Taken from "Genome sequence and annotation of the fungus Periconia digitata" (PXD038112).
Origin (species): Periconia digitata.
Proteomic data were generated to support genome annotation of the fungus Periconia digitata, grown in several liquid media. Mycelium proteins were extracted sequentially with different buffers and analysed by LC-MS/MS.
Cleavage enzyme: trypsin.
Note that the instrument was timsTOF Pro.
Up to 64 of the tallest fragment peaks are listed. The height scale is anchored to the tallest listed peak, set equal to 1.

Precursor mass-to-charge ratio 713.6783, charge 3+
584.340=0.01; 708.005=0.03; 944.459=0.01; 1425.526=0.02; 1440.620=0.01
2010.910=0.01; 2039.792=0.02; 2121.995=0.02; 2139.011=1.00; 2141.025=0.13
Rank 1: KLEELC(+57.02)PSTHNMDVPNVR
Match probability: 0.60
Observed mass: 2138.013 Da
What each peak is:
  584.340 y5
  944.459 y8
  2010.910 y17
  708.005 precursor-NH3^3